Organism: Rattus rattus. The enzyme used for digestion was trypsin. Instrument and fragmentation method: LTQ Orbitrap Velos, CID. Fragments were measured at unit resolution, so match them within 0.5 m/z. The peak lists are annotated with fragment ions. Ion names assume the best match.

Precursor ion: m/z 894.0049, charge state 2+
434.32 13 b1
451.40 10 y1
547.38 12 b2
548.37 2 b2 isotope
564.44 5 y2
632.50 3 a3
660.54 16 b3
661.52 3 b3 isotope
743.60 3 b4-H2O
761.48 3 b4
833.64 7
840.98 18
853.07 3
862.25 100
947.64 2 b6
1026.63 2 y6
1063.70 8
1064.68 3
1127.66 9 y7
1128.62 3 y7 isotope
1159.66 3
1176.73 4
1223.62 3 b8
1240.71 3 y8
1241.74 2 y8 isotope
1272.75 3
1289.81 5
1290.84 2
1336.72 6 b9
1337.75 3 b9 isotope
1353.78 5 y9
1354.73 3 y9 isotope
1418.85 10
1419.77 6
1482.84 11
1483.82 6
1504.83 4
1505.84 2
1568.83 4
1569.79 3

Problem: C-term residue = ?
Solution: K (lysine).

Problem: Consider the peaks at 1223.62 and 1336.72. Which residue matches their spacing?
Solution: The gap equals 113.10 and corresponds to leucine or isoleucine (L/I), which has a residue mass of 113.08.

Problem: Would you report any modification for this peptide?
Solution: Modified: yes (an iTRAQ 8-plex tag on the N-terminus, oxidation on M7 and an iTRAQ 8-plex tag on K10).

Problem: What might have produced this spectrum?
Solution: (itraq8)-ELITEGM(ox)EIK(itraq8)
Reliability: very strong, 99%
Not ruled out: none found

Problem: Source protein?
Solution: Serine/threonine-protein kinase 3 (Stk3, O54748, Rattus norvegicus), residues 289 to 298.

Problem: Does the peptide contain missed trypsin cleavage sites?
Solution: None.

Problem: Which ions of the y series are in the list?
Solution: y1, y2, y6, y7, y8 and y9.

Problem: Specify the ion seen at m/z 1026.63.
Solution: m/z 1026.63 = y6; the last 6 residues (EGMEIK), charge 1+.